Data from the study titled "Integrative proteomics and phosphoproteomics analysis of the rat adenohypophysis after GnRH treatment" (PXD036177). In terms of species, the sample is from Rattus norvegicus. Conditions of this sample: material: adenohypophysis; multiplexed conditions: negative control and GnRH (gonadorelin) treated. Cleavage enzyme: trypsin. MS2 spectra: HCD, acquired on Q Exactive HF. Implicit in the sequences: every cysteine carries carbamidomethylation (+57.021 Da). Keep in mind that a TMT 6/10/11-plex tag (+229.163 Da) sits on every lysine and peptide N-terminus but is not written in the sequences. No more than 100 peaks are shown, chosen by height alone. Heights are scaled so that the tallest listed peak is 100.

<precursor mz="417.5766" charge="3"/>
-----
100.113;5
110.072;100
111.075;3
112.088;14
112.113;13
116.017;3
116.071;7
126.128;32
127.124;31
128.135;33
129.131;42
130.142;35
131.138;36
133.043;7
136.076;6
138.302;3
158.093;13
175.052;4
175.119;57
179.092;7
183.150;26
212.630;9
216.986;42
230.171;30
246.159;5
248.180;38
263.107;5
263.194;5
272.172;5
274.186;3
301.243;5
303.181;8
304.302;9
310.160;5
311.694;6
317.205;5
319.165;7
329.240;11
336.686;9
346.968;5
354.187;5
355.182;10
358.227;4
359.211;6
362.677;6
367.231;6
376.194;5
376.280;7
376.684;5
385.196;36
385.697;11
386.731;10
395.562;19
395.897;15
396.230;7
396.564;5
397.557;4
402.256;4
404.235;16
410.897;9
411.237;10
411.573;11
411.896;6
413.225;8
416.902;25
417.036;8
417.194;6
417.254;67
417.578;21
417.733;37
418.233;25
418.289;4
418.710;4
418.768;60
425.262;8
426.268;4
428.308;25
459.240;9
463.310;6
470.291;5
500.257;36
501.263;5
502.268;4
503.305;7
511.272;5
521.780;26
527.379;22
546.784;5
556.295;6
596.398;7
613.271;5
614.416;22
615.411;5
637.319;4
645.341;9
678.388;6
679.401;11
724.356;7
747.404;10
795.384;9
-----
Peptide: VVVSHSTHR
Certainty: 0.99
Molecular formula: C51[13C]4H92N17[15N]O15
Precursor error: -1.1 ppm
Matched intensity: 44%
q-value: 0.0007
Source protein: Eukaryotic translation initiation factor 3 subunit M (Eif3m, A6HNV6)
Protein positions: 332-340
Residues the ladder does not order: T7-H8
Interpreted peaks: y1 175.119; y3 413.225; y4 500.257; y5 637.319; y5++ 319.165; y6 724.356; y6++ 362.677; b1 329.240; b2 428.308; b3 527.379; b4 614.416; y1-NH3 158.093; y5-H2O++ 310.160; b4-H2O 596.398; b5-H2O++ 367.231; a1 301.243; p-H2O+++ 411.573; p+++ 417.578; immonium H 110.072; immonium R-NH3 112.088; intact tag 230.171; reporter ion 126.128; reporter ion 127.124; reporter ion 128.135; reporter ion 129.131; reporter ion 130.142; reporter ion 131.138; immonium H isotope 111.075; y4 isotope 501.263